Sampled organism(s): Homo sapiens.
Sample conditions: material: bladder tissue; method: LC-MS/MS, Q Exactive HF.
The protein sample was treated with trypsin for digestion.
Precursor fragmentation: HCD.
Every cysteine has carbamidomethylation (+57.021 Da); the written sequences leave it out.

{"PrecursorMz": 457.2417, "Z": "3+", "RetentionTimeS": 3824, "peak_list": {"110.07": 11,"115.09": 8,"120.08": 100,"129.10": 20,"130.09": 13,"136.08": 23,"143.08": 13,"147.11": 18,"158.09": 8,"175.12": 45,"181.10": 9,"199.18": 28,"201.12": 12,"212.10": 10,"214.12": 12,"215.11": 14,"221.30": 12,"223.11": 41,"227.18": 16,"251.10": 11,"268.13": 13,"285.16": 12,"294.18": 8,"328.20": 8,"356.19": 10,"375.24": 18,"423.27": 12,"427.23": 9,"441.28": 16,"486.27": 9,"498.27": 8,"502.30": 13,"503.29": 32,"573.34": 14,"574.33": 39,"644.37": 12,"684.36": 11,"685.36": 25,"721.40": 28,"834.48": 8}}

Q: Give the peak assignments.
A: 120.08 [immonium F] | 136.08 [immonium Y] | 158.09 [y1-NH3] | 175.12 [y1] | 201.12 [internal-TV] | 223.11 [a2] | 251.10 [b2] | 375.24 [y3] | 486.27 [y4-NH3] | 503.29 [y4] | 574.33 [y5] | 685.36 [precursor++] | 721.40 [y6] | 834.48 [y7]

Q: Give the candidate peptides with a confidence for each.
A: SYSPTLFAQTVR
Certainty: 99%
Not ruled out: none in contention